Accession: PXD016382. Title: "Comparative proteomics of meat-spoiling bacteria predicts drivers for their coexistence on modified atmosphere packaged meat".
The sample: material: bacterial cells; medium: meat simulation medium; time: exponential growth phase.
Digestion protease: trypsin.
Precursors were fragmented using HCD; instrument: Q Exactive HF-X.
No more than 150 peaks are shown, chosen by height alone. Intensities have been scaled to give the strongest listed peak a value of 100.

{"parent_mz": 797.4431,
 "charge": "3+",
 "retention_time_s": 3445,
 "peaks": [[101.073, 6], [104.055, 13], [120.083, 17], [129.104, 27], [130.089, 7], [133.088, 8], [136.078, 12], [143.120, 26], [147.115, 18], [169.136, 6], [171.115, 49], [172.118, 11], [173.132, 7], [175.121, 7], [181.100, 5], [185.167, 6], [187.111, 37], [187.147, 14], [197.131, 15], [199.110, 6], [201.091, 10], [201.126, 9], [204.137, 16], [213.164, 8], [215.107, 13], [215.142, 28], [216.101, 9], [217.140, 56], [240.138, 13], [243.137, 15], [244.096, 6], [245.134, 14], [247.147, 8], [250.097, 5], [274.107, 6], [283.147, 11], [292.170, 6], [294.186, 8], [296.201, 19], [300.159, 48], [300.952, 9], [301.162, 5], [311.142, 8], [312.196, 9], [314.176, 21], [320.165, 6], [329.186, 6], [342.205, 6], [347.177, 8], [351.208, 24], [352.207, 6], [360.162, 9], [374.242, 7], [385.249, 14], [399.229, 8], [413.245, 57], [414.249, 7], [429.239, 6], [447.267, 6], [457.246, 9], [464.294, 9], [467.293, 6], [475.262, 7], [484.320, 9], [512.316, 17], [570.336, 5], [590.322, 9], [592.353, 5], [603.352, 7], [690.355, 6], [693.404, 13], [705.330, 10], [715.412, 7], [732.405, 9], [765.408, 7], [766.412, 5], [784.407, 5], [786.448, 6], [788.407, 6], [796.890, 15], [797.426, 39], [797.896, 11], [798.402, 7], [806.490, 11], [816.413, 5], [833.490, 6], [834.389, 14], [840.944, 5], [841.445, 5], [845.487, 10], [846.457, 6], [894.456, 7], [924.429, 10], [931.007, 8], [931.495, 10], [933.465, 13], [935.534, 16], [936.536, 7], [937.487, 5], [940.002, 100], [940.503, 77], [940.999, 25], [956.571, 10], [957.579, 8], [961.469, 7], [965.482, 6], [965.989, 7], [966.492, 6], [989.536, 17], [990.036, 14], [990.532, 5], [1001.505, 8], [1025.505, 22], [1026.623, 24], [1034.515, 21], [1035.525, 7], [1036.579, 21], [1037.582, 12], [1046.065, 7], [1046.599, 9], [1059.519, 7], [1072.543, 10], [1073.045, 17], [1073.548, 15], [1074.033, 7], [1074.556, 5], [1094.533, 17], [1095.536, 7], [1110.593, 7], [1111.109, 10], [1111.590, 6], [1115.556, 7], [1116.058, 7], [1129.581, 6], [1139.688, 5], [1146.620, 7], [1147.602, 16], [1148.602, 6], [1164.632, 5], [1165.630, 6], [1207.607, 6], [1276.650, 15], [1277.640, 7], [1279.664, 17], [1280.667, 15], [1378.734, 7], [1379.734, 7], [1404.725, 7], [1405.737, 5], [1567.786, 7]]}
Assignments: 101.073 -> immonium Q, 129.104 -> y1-H2O, 130.089 -> y1-NH3, 136.078 -> immonium Y, 143.120 -> a2, 147.115 -> y1, 171.115 -> b2, 172.118 -> b2 iso1, 294.186 -> int PTI-H2O, 300.159 -> b3, 301.162 -> b3 iso1, 312.196 -> int PTI, 314.176 -> int AEL, 342.205 -> int ELV, 374.242 -> y3, 385.249 -> a4, 413.245 -> b4, 414.249 -> b4 iso1, 475.262 -> int PTIY, 484.320 -> a5, 512.316 -> b5, 590.322 -> y5, 732.405 -> int PTIYKE, 784.407 -> y13^2+, 834.389 -> y7, 840.944 -> y14^2+, 841.445 -> y14^2+ iso1, 931.007 -> y16-H2O^2+, 931.495 -> y16-NH3^2+, 933.465 -> y8, 940.002 -> y16^2+, 940.503 -> y16^2+ iso1, 940.999 -> y16^2+ iso2, 989.536 -> y17^2+, 990.036 -> y17^2+ iso1, 990.532 -> y17^2+ iso2, 1034.515 -> y9, 1035.525 -> y9 iso1, 1046.065 -> y18^2+, 1110.593 -> y19^2+, 1129.581 -> y10-H2O, 1147.602 -> y10, 1148.602 -> y10 iso1, 1276.650 -> y11, 1404.725 -> y12, 1405.737 -> y12 iso1, 1567.786 -> y13
Best candidate: VAELVPTIYKELTVEDTDQVK [0.99]
Monoisotopic mass: 2389.2628 Da
Explained intensity: 42%
Bond coverage: 15 of 20
Species: Carnobacterium divergens
Precursor neutral mass: 2389.307 Da
Probably mixed in: LTVDQTELTQIFGK [z=2] - 204.137 -> y2, 215.142 -> b2, 351.208 -> y3, 429.239 -> b4, 464.294 -> y4, 592.353 -> y5, 693.404 -> y6, 806.490 -> y7, 935.534 -> y8, 1036.579 -> y9, 1279.664 -> y11, 1378.734 -> y12